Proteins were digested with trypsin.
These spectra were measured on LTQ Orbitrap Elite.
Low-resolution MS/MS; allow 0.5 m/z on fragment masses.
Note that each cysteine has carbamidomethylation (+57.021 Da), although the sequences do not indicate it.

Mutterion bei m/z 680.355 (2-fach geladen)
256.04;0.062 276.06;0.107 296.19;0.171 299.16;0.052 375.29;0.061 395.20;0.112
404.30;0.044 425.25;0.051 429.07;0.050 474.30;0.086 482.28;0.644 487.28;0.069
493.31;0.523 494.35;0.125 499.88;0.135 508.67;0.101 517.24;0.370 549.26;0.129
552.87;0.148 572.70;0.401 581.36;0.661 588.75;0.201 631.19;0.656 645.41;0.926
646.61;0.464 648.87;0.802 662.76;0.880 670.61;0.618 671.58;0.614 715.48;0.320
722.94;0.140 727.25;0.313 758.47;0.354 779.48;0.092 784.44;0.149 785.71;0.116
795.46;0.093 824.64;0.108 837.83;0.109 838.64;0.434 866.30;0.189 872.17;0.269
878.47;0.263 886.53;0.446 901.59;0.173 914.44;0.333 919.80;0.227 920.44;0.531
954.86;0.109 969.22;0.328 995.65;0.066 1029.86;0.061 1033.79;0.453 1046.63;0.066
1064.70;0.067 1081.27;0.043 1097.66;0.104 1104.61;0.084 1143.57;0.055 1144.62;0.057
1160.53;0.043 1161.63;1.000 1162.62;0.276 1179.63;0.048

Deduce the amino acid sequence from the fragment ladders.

The neutral mass is 1358.695 Da for the 2+ precursor at m/z 680.355.

Start at 19.018 (water plus a proton) and follow the y series from the C-terminus:
y2 296.19: +277.17 = possibly N + Y
y3 395.20: +99.01 = V
y4 482.28: +87.08 = S
y5 645.41: +163.13 = Y
y6 758.47: +113.06 = L/I
y7 886.53: +128.06 = K/Q
y9 1104.61: +218.08 = possibly A + F, or A + M(+15.99), or M + S
y10 1161.63: +57.02 = G
What is left from the last y ion to MH+: 198.07 = possibly P + T, or V + V

b series, N-terminal residue first, counted from a proton (1.007):
b ion 474.30: +473.29 = a stretch of undetermined residues
b ion 715.48: +241.18 = possibly K/Q + L/I
b ion 878.47: +162.99 = Y
b ion 1064.70: +186.23 = possibly W, or A + D, or E + G, or S + V
b ion 1179.63: +114.93 = D
MH+ - H2O - last b ion: 162.06 = a stretch of undetermined residues

So far the sequence reads [gap 198.07]G[gap 218.08](K/Q)LYSVD[gap 162.06], with masses in place of the unread parts. Each L may be isoleucine.

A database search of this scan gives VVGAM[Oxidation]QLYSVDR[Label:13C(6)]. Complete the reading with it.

198.07: VV, 198.137 by calculation
218.08: AM[Oxidation], 218.073 by calculation
162.06: R[Label:13C(6)], 162.121 by calculation
Peptide mass: 1358.696 Da (calculated).

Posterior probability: 99%
Fragment annotation:
296.19 y2
395.20 y3
482.28 y4
645.41 y5
758.47 y6
886.53 y7
517.24 y8²⁺
1104.61 y9
552.87 y9²⁺
1161.63 y10
581.36 y10²⁺
631.19 y11²⁺
474.30 b5
715.48 b7
878.47 b8
1064.70 b10
1179.63 b11
1143.57 y10-H2O
1144.62 y10-NH3
1046.63 b10-H2O
299.16 a4